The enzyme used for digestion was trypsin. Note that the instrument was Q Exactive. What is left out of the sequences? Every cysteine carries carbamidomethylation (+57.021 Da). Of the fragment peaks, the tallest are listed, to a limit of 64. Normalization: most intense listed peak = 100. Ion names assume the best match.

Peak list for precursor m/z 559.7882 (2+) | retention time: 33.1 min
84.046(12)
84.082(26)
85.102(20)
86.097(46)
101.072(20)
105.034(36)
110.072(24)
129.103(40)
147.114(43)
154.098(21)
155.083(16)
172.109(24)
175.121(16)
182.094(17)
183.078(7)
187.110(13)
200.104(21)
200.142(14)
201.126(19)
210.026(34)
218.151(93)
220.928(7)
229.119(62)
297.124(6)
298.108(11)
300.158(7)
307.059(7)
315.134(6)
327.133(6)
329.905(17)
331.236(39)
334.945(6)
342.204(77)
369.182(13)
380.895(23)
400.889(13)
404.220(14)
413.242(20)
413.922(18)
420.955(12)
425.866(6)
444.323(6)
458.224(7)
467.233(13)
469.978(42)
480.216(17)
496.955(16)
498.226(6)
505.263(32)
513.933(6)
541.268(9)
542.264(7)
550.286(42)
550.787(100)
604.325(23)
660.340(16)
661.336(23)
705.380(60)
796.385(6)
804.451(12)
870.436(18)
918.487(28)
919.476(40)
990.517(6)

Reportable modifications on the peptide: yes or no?
The answer is no.

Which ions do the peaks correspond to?
147.114 is y1; 218.151 is y2; 404.220 is y4; 505.263 is y5; 705.380 is y7; 804.451 is y8; 919.476 is y9; 990.517 is y10; 200.104 is b2; 315.134 is b3; 129.103 is y1-H2O; 200.142 is y2-H2O; 201.126 is y2-NH3; 182.094 is b2-H2O; 183.078 is b2-NH3; 297.124 is b3-H2O; 298.108 is b3-NH3; 498.226 is b5-NH3; 101.072 is a1; 172.109 is a2; 550.787 is precursor-H2O++; 84.046 is E-H2O immonium; 84.082 is K-NH3 immonium

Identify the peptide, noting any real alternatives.
1. QADVTVTGEAK (confidence 99%)

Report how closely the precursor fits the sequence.
The error is +0.3 ppm, given a calculated m/z of 559.7880.